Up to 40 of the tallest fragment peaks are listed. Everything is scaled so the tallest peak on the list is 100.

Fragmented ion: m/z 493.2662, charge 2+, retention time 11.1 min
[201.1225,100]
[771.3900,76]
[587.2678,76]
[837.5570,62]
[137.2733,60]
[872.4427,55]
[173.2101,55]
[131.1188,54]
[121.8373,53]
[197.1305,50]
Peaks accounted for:
197.1305,b2-H2O
587.2678,y5
771.3900,y7
872.4427,y8
Candidate peptides: {"ITAIMGSHR": "90%"}
PTMs: none
Cleavages seen: 3 of 8
Source protein: Flavodoxin family protein (CPZ25_012965, A0A4P9C9L5)
Protein positions: 3-11
Organism: Eubacterium maltosivorans
Measured neutral mass: 984.518 Da

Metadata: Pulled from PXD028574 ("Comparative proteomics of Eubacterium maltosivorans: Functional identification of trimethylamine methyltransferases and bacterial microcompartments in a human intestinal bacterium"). Species sampled: Eubacterium maltosivorans. Experimental condition: material: cells; medium: basal medium with 2.5 g/L peptone and 2.5 g/L yeast extract; time: late exponential phase. Protease for the digest: trypsin. Run on Orbitrap Exploris 480, fragmented with HCD.